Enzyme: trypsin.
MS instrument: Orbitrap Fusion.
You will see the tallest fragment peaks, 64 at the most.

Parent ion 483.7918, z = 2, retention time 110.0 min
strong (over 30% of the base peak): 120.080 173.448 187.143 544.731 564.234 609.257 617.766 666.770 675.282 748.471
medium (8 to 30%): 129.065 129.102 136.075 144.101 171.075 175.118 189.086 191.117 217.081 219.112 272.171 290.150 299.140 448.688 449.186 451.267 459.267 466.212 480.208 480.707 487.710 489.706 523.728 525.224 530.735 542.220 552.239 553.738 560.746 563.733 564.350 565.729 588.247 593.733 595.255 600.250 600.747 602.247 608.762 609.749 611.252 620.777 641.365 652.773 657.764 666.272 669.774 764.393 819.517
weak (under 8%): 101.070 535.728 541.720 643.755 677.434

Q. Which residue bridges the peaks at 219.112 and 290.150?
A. The observed gap, 71.038, agrees with the residue mass of alanine (A), 71.037.

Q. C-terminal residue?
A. It is arginine (R).

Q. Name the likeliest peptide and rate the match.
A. FAALLYIR (near certain)

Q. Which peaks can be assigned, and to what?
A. y1 = 175.12 | y3 = 451.27 | y4 = 564.35 | y5 = 677.43 | y6 = 748.47 | y7 = 819.52 | b2 = 219.11 | b3 = 290.15 | a2 = 191.12 | imm F = 120.08 | imm Y = 136.08

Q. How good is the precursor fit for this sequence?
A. m/z calculated: 483.7922. Resulting error: -0.8 ppm.